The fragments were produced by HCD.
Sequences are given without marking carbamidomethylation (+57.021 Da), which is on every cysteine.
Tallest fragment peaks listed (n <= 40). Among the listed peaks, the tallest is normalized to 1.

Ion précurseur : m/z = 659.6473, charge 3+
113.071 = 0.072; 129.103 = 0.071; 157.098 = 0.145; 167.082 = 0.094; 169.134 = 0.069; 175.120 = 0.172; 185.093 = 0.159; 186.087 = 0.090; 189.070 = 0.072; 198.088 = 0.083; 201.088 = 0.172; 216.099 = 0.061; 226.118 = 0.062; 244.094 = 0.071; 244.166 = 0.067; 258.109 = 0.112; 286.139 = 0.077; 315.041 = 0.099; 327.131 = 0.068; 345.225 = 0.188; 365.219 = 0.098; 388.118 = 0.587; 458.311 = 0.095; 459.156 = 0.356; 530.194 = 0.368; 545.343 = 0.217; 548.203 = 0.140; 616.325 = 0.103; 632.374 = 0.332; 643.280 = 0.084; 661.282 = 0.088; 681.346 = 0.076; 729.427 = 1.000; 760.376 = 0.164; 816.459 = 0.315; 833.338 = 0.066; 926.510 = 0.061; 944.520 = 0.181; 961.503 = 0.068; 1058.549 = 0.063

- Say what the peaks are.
  175.12 y1 +R, 345.23 y3 +GL, 458.31 y4 +L, 545.34 y5 +S, 632.37 y6 +S, 729.43 y7 +P, 365.22 y7++, 816.46 y8 +S, 944.52 y10 +GA, 548.20 b5, 661.28 b6 +L, 833.34 b8 +GD, 926.51 y10-H2O, 388.12 b3-H2O, 459.16 b4-H2O, 530.19 b5-H2O, 643.28 b6-H2O, 157.10 internal SP-CO, 167.08 internal SP-H2O, 185.09 internal SP, 198.09 internal GAS-H2O, 201.09 internal AE, 216.10 internal GAS, 244.09 internal GDA, 258.11 internal AEG, 286.14 internal LGD

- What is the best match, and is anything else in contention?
  1) EEM(+15.99)AALGDAEGASPSSLGLR (confidence 99%)

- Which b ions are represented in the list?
  b5, b6 and b8.

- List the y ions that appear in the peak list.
  y1, y3, y4, y5, y6, y7, y8 and y10.

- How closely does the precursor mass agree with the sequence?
  The calculated m/z is 659.6458, so the error is +2.2 ppm.